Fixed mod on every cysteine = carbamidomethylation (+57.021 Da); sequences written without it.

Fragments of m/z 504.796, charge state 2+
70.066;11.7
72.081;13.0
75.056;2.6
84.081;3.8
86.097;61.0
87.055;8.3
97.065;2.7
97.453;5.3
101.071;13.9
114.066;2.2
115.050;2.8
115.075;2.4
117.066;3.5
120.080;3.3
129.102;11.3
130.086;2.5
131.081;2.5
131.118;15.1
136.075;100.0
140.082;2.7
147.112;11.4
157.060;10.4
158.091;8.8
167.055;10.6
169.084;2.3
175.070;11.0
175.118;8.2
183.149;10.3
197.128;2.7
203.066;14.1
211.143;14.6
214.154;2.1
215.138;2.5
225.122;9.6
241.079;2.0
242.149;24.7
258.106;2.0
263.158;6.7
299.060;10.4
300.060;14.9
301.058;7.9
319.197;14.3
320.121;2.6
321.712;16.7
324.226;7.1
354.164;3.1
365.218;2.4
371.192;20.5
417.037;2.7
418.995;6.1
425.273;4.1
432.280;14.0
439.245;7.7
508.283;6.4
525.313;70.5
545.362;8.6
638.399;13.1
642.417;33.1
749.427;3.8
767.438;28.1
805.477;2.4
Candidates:
1. LQELPGPVR (prob. 98%)
Backbone bonds with an ion: 4 of 8
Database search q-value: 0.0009
Species: Chlamydomonas reinhardtii
Observed mass: 1007.577 Da
Annotated peaks: 70.066 -> imm P | 72.081 -> imm V | 86.097 -> imm L/I | 101.071 -> imm Q | 158.091 -> y1-NH3 | 175.118 -> y1 | 183.149 -> LP-CO internal | 197.128 -> PV internal | 211.143 -> LP internal | 214.154 -> a2 | 225.122 -> b2-NH3 | 242.149 -> b2 | 258.106 -> QE internal | 263.158 -> y5 2+ | 354.164 -> b3-NH3 | 365.218 -> LPGP internal | 371.192 -> b3 | 439.245 -> y8-H2O 2+ | 508.283 -> y5-NH3 | 525.313 -> y5 | 638.399 -> y6 | 749.427 -> y7-H2O | 767.438 -> y7

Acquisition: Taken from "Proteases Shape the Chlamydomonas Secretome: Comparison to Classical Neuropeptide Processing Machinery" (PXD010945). The sample is from Chlamydomonas reinhardtii. Experimental condition: material: soluble secretome of mating gametes; extract: SDS-PAGE gel slice, tryptic digest. Digest: trypsin. Mass spectrometer used: Orbitrap Fusion.